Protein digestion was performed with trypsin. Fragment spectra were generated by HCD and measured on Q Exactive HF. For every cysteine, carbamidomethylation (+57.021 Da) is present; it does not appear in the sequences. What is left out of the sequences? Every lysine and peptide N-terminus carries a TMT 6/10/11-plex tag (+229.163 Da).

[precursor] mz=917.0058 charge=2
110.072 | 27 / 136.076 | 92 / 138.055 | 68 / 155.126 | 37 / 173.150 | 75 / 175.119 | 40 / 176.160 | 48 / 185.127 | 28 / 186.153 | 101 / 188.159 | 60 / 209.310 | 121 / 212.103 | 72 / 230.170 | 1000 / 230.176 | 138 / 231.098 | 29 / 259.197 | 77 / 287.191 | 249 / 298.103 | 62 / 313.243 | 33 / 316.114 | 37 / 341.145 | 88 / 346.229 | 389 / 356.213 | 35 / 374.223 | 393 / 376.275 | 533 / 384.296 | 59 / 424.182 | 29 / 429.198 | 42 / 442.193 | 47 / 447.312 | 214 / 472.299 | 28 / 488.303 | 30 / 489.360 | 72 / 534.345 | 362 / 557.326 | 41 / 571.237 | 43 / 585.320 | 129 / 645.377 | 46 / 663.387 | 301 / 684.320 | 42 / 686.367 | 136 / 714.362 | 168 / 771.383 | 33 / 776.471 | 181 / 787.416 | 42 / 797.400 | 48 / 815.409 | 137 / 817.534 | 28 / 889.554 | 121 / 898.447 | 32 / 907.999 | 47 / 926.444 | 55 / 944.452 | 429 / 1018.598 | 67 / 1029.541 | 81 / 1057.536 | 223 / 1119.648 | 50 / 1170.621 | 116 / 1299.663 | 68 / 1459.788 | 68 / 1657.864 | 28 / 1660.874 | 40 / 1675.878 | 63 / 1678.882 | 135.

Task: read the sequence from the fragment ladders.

Precursor (2+) at m/z 917.0058: neutral mass 1831.997 Da.

y series (read from the C-terminus; start 19.018, water plus a proton):
y1 376.275: +357.257 = K(+229.16)
y2 447.312: +71.037 = A
y3 534.345: +87.033 = S
y4 663.387: +129.042 = E
y5 776.471: +113.084 = L/I
y6 889.554: +113.083 = L/I
y7 1018.598: +129.044 = E
y8 1119.648: +101.050 = T
y ion 1459.788: +340.140 = a stretch of undetermined residues
From the final y ion to the full peptide (MH+): 373.22 = a gap consistent with G + S, after taking off the terminal +229.16

Reading the b ions from the N-terminus, with a proton (1.007) as the start:
b1 287.191: +286.184 = G with the terminal +229.16
b2 374.223: +87.032 = S
b4 585.320: +211.097 = a gap consistent with N + P
b5 714.362: +129.042 = E
b6 815.409: +101.047 = T
b7 944.452: +129.043 = E
b8 1057.536: +113.084 = L/I
b9 1170.621: +113.085 = L/I
b10 1299.663: +129.042 = E
Final b -> MH+ less water: 515.33 = a stretch of undetermined residues

These singly charged ions give only part of the sequence: GS[gap 211.097]ETELLESAK. L stands for leucine or isoleucine, which have the same mass.

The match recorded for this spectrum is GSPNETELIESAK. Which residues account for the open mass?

The gap of 211.097 is PN, calculated 211.096.
The peptide's calculated mass is 1831.993 Da.

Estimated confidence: high, 99%
Ion assignments: 230.170 = tag ion; 376.275 = y1; 944.452 = b7; 374.223 = b2; 346.229 = a2; 534.345 = y3; 663.387 = y4; 287.191 = b1; 1057.536 = b8; 447.312 = y2; 776.471 = y5; 714.362 = b5; 815.409 = b6; 686.367 = a5; 585.320 = b4; 889.554 = y6; 1170.621 = b9; 341.145 = internal-PNE; 1029.541 = a8; 259.197 = a1; 212.103 = internal-PN; 1299.663 = b10; 1459.788 = y11; 1018.598 = y7; 926.444 = b7-18; 1119.648 = y8; 797.400 = b6-18; 907.999 = p-18^2; 442.193 = internal-PNET; 645.377 = y4-18; 571.237 = internal-PNETE; 787.416 = a6; 684.320 = internal-PNETEL; 557.326 = a4; 356.213 = b2-18; 231.098 = internal-ET